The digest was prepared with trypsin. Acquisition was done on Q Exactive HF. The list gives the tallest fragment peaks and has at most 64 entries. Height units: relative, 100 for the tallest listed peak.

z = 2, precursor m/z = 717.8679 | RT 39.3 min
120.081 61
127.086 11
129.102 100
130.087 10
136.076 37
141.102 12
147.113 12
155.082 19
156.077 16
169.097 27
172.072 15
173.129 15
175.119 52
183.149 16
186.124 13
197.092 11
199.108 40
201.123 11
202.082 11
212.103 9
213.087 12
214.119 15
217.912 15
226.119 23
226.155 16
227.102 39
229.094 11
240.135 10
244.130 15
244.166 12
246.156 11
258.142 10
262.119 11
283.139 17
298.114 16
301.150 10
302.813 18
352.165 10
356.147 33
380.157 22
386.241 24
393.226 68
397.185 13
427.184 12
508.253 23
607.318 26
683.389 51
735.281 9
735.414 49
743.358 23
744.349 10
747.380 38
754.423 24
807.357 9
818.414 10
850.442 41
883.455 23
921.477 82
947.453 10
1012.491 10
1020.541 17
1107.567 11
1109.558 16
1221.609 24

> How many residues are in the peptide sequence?
14 residues long.

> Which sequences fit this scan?
VNGGSVADKVDFAR, probability 0.99

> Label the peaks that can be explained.
y8 at 921.477; y3 at 393.226; Imm-F at 120.081; y1 at 175.119; y6 at 735.414; y7 at 850.442; y5 at 607.318; y12 at 1221.609; y4 at 508.253; int(GSV-H2O) at 226.119; y9 at 1020.541; int(GSV) at 244.130; b2 at 214.119; a2 at 186.124; b5-H2O at 397.185; int(GGS) at 202.082; b2-NH3 at 197.092; y10 at 1107.567; y2 at 246.156; int(NGG) at 229.094; int(SVA) at 258.142; int(SVA-H2O) at 240.135; int(GGSV) at 301.150

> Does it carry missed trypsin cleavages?
1, after K9.

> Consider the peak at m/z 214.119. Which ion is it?
What appears at m/z 214.119 is b2, namely the first 2 residues (VN), charge 1+.